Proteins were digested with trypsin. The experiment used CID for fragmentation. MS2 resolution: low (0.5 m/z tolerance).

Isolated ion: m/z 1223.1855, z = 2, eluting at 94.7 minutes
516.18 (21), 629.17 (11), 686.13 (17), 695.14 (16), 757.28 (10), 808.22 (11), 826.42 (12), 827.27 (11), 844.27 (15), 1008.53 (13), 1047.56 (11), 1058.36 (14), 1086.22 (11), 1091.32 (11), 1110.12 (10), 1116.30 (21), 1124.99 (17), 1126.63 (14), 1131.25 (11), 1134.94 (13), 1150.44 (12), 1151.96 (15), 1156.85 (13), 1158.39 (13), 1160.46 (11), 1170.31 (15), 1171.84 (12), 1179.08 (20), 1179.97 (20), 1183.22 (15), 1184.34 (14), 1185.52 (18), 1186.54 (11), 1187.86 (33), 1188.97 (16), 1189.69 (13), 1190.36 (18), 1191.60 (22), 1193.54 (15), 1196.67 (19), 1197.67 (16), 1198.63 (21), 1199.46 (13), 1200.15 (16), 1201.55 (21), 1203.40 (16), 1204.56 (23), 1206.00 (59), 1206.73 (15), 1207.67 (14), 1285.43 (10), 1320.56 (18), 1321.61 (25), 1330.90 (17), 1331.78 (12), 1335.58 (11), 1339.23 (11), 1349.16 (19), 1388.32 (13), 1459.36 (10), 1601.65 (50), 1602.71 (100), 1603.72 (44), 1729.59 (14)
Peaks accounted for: 686.13 y6 | 757.28 y7 | 1058.36 y10 | 1320.56 y12 | 1601.65 y15 | 629.17 b6 | 844.27 b8 | 826.42 b8-H2O | 516.18 y4 or b5
Rank 1: LDSTVLSQPAIYVTSLAAVEVLR, 70%; LDSTVISQPAIYVTSLAAVEVLR, 20%
The I/L forms fit the peaks equally well.
Neutral mass: 2444.356 Da